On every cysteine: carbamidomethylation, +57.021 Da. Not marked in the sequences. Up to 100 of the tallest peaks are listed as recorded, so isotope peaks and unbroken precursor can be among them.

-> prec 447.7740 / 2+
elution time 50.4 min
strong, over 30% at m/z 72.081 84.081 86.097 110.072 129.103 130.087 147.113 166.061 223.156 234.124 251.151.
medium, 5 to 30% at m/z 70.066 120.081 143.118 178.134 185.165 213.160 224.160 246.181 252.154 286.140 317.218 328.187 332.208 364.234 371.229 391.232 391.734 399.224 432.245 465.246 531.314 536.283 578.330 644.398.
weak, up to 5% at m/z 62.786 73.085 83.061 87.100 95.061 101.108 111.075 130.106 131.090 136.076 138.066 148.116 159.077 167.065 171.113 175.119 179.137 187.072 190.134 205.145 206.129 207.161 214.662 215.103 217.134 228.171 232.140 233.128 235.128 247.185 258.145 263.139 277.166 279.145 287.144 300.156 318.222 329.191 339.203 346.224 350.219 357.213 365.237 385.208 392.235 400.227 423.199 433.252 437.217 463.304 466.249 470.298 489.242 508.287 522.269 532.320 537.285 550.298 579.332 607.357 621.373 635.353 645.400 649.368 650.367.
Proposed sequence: LHIVDAVK (prob. 99%)
Modifications: none; Calculated monoisotopic mass: 893.5335 Da; Precursor error: -0.0 ppm; Cleavages seen: 7 of 7; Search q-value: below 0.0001; Residues whose order the peaks leave open: none
Interpreted peaks: 72.081 [immonium V], 73.085 [immonium V isotope], 84.081 [immonium K-NH3], 86.097 [immonium L/I], 87.100 [immonium L/I isotope], 101.108 [immonium K], 110.072 [immonium H], 111.075 [immonium H isotope], 129.103 [y1-H2O], 130.087 [y1-NH3], 130.106 [y1-H2O isotope], 131.090 [y1-NH3 isotope], 143.118 [int. AV-CO], 147.113 [y1], 148.116 [y1 isotope], 159.077 [int. DA-CO], 171.113 [int. AV], 185.165 [int. IV-CO], 187.072 [int. DA], 213.160 [int. IV], 215.103 [int. VD], 223.156 [a2], 224.160 [a2 isotope], 228.171 [y2-H2O], 246.181 [y2], 247.185 [y2 isotope], 251.151 [b2], 252.154 [b2 isotope], 286.140 [int. VDA], 287.144 [int. VDA isotope], 317.218 [y3], 318.222 [y3 isotope], 328.187 [int. IVD], 329.191 [int. IVD isotope], 346.224 [b3-H2O], 350.219 [int. HIV], 364.234 [b3], 365.237 [b3 isotope], 385.208 [int. VDAV], 391.232 [y7(2+)], 391.734 [y7(2+) isotope], 392.235 [y7(2+) 2nd isotope], 399.224 [int. IVDA], 400.227 [int. IVDA isotope], 432.245 [y4], 433.252 [y4 isotope], 463.304 [b4], 465.246 [int. HIVD], 466.249 [int. HIVD isotope], 531.314 [y5], 532.320 [y5 isotope], 578.330 [b5], 579.332 [b5 isotope], 621.373 [a6], 644.398 [y6], 645.400 [y6 isotope], 649.368 [b6], 650.367 [b6 isotope]

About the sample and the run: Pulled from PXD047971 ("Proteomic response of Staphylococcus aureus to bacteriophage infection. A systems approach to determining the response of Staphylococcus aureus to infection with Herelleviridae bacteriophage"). The material is from Staphylococcus aureus. Experimental condition: strain: SA191REV (sequence type 239); material: cells; medium: LB. Proteins were cut into peptides with trypsin. Mass spectrometer: Q Exactive HF.